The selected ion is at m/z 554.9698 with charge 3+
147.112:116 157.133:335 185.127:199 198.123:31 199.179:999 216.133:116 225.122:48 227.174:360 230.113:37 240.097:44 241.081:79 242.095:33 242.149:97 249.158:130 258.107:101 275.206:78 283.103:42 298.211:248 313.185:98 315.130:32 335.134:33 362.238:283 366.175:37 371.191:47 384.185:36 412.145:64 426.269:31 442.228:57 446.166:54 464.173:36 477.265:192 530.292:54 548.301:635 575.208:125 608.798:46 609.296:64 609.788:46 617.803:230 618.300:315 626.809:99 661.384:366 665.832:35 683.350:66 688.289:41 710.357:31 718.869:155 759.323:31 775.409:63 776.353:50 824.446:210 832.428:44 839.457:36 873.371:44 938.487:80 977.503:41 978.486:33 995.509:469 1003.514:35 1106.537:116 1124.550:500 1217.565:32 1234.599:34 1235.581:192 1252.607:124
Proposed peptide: IIALQEGNYIADSKK [0.99]
Modified residues: none
Calculated mass: 1661.8988 Da
Precursor error: -6.8 ppm
Explained intensity: 87%
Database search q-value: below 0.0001
From protein: Beta-lactamase domain protein (Fjoh_2004, A5FID6)
Location: 3-17
Protein's organism: Flavobacterium johnsoniae
Annotated peaks:
147.112 116 y1
157.133 335 internal-IA-CO
185.127 199 internal-IA
198.123 31 internal-SK-H2O
199.179 999 a2
216.133 116 internal-SK
225.122 48 n/a
227.174 360 b2
230.113 37 internal-QE-CO
240.097 44 internal-QE-H2O
241.081 79 n/a
242.095 33 n/a
242.149 97 internal-LQ
249.158 130 n/a
258.107 101 internal-QE
275.206 78 y2
283.103 42 n/a
298.211 248 b3
313.185 98 internal-ALQ
315.130 32 internal-QEG
335.134 33 internal-GNY
362.238 283 y3
366.175 37 n/a
371.191 47 internal-LQE
384.185 36 n/a
412.145 64 n/a
426.269 31 internal-IALQ
442.228 57 internal-ALQE
446.166 54 n/a
464.173 36 internal-EGNY
477.265 192 y4
530.292 54 y5-H2O
548.301 635 y5
575.208 125 n/a
608.798 46 n/a
609.296 64 n/a
609.788 46 n/a
617.803 230 y11-H2O 2+
618.300 315 y11-NH3 2+
626.809 99 y11 2+
661.384 366 y6
665.832 35 n/a
683.350 66 y12 2+
688.289 41 n/a
710.357 31 y13-NH3 2+
718.869 155 y13 2+
759.323 31 n/a
775.409 63 y14 2+
776.353 50 n/a
824.446 210 y7
832.428 44 n/a
839.457 36 b8
873.371 44 n/a
938.487 80 y8
977.503 41 y9-H2O
978.486 33 y9-NH3
995.509 469 y9
1003.514 35 n/a
1106.537 116 y10-H2O
1124.550 500 y10
1217.565 32 n/a
1234.599 34 y11-H2O
1235.581 192 y11-NH3
1252.607 124 y11

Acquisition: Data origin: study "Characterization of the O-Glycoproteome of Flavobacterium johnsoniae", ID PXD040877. The sample material stems from Flavobacterium johnsoniae UW101. The sample: strain: UW101; material: soluble fraction; extract: SDS-PAGE gel bands, trypsin digest. Enzymatic digestion was performed using trypsin. Data acquired on Orbitrap Fusion Lumos.